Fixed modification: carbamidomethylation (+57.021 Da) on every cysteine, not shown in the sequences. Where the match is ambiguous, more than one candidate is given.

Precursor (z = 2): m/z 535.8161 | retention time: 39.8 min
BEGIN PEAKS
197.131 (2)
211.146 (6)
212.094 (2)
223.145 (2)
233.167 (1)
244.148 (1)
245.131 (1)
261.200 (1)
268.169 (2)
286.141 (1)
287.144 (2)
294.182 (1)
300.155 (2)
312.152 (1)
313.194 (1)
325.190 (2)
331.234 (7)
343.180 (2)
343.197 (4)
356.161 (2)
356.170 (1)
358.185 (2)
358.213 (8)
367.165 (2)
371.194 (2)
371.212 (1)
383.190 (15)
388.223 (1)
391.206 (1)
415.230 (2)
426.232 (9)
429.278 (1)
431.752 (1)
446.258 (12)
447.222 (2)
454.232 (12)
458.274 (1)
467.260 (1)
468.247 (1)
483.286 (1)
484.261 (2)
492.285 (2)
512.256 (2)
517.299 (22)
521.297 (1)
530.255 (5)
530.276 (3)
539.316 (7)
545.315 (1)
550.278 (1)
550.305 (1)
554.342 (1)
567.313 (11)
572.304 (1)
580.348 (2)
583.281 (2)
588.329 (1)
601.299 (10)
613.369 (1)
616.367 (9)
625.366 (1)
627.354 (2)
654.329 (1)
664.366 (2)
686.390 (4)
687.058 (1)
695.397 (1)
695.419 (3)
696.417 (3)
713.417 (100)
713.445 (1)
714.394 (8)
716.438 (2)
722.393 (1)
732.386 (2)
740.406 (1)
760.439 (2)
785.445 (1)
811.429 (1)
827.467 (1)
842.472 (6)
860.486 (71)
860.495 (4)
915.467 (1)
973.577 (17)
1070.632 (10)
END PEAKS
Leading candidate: PIFPVADALK
P(correct): 99%
Elemental formula: C52H83N11O13
Calculated monoisotopic mass: 1069.6172 Da
Precursor error: +0.4 ppm
Matched intensity: 70%
Cleavages seen: 8 of 9
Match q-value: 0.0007
Species: Caulobacter vibrioides
Neutral mass: 1069.618 Da
Residues whose order the peaks leave open: L9-K10
Peak labels: 211.146: b2; 286.141: int. VAD; 300.155: int. DAL; 331.234: y3; 358.213: b3; 371.194: int. ADAL; 383.190: int. PVAD; 446.258: y4; 454.232: int. PVADA; 517.299: y5; 554.342: b5; 567.313: int. PVADAL; 616.367: y6; 625.366: b6; 695.419: y7-H2O; 713.417: y7; 722.393: b7-H2O; 740.406: b7; 811.429: b8; 842.472: y8-H2O; 860.486: y8; 973.577: y9; 1070.632: prec

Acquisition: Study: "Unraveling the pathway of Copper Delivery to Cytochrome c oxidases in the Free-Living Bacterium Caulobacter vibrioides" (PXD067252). The biological source of the sample is Caulobacter vibrioides NA1000. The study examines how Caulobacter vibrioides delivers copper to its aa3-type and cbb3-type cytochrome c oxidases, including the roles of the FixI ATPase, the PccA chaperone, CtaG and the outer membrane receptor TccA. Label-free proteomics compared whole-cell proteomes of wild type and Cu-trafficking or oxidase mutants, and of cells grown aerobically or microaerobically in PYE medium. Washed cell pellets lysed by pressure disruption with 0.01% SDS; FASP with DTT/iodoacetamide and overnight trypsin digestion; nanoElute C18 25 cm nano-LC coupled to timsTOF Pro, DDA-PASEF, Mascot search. The proteins underwent trypsin digestion. Spectra from timsTOF Pro.